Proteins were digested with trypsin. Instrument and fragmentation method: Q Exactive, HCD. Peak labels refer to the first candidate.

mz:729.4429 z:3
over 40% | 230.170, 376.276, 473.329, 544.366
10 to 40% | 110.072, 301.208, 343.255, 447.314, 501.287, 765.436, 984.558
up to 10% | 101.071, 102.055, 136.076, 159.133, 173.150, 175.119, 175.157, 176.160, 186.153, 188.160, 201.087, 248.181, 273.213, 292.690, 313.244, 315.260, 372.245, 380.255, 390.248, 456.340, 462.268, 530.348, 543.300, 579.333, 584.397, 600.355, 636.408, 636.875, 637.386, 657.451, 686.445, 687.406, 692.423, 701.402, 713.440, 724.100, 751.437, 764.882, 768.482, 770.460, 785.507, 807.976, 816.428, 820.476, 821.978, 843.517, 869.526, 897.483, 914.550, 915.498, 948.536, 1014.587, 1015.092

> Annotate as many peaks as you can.
376.276 -> y1 +K[+229.1629]; 447.314 -> y2 +A; 544.366 -> y3 +P; 657.451 -> y4 +L; 785.507 -> y5 +Q; 914.550 -> y6 +E; 636.408 -> y7++ +K[+229.1629]; 843.517 -> y11++; 301.208 -> b1 +[+229.1629]-A; 372.245 -> b2 +A; 501.287 -> b3 +E; 600.355 -> b4 +V; 816.428 -> b6 +ES; 915.498 -> b7 +V; 701.402 -> b9++ +K[+229.1629]E; 765.436 -> b10++ +Q; 821.978 -> b11++ +L; 768.482 -> y5-NH3; 897.483 -> b7-H2O; 273.213 -> a1; 101.071 -> imm(Q); 102.055 -> imm(E); 230.170 -> cleaved tag

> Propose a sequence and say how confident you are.
[+229.1629]-AAEVESVK[+229.1629]EQLPAK[+229.1629]
Conf.: 99%
Not ruled out: none in contention

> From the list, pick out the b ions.
b1, b2, b3, b4, b6, b7, b9, b10 and b11.

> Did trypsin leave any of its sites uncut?
Missed cleavage count: 1; located after K8.